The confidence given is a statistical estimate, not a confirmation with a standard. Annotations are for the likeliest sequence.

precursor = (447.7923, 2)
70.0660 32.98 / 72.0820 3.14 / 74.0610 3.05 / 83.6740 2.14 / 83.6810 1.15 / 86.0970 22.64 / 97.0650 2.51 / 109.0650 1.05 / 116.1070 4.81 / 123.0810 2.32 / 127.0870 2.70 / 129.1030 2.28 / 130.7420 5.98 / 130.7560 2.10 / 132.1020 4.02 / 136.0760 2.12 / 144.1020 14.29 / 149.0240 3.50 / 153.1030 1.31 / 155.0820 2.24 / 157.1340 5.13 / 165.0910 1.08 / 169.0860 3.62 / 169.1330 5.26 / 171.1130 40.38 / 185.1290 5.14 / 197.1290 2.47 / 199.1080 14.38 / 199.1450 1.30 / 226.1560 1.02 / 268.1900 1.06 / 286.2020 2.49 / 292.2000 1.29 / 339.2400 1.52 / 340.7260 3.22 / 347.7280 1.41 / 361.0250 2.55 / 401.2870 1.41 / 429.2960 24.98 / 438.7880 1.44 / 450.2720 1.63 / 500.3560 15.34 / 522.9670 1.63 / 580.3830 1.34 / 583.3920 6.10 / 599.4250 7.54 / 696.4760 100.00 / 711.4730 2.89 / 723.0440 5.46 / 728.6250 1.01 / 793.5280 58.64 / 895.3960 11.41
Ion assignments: 132.1020 -> y(1); 401.2870 -> y(3); 500.3560 -> y(4); 599.4250 -> y(5); 696.4760 -> y(6); 793.5280 -> y(7); 199.1080 -> b(2); 74.0610 -> a(1); 171.1130 -> a(2); 438.7880 -> precursor-H2O++; 169.1330 -> int PV-CO; 197.1290 -> int PV; 199.1450 -> int VV; 70.0660 -> imm P; 72.0820 -> imm V; 86.0970 -> imm L/I
Candidate peptides:
1) TPPVVLRL, probability 0.99
Mods: none | Formula: C42H75N11O10 | Calculated monoisotopic mass: 893.5698 Da | Precursor mass error: +0.2 ppm | Backbone bonds with an ion: 6 of 7 | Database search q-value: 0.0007 | Precursor neutral mass: 893.570 Da | Order not fixed by the main ion series: L6-R7

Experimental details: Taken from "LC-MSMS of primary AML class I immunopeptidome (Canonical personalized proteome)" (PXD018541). Sample origin: Homo sapiens. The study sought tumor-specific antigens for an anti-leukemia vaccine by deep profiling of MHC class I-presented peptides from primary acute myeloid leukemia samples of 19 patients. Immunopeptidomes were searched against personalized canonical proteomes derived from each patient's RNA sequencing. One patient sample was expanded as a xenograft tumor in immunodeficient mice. The sample: material: leukemic blasts; clinical group: acute myeloid leukemia; extract: MHC class I peptides. Digestion: none; peptides measured without protease treatment. Analysis was carried out on Q Exactive HF.